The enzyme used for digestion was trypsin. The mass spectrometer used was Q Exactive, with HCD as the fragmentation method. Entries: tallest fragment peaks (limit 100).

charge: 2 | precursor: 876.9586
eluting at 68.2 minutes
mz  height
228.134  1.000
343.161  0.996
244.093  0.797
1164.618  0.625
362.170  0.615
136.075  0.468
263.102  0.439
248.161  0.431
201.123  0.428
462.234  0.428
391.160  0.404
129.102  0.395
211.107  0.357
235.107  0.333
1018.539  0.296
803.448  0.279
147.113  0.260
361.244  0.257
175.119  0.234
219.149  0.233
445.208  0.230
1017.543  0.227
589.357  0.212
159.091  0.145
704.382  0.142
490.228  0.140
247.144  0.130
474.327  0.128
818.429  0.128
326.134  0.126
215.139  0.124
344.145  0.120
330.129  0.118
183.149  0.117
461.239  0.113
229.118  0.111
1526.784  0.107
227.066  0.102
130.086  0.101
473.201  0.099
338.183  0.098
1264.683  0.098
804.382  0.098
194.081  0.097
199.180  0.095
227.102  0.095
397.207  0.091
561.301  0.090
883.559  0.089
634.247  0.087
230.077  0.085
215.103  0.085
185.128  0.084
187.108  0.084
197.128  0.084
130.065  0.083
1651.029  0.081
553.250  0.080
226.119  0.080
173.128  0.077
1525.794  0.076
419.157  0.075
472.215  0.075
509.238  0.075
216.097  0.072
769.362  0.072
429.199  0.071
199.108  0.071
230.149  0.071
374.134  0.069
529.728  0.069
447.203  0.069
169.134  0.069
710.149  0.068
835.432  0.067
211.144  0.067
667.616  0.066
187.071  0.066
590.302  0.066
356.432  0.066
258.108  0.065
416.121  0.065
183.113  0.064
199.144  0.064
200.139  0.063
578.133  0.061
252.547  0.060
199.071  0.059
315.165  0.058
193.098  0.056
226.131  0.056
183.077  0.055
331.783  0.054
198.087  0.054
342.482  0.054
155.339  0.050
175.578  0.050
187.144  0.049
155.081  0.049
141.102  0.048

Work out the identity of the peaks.
147.113: y_1+ +K, 248.161: y_2+ +T, 361.244: y_3+ +L, 474.327: y_4+ +L, 589.357: y_5+ +D, 704.382: y_6+ +D, 803.448: y_7+ +V, 1017.543: y_9+ +DV, 1164.618: y_10+ +F, 228.134: b_2+ +VQ, 343.161: b_3+ +D, 490.228: b_4+ +F, 129.102: y_1-H2O+, 130.086: y_1-NH3+, 230.149: y_2-H2O+, 211.107: b_2-NH3+, 326.134: b_3-NH3+, 472.215: b_4-H2O+, 473.201: b_4-NH3+, 200.139: a_2+, 315.165: a_3+, 462.234: a_4+, 330.129: int(VDD), 344.145: int(DDL), 362.170: int(DFV), 391.160: int(QDF), 429.199: int(DVVD), 461.239: int(VFDV), 509.238: int(DFVF)

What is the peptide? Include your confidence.
- VQDFVFDVVDDLLTK (almost certain, 99%)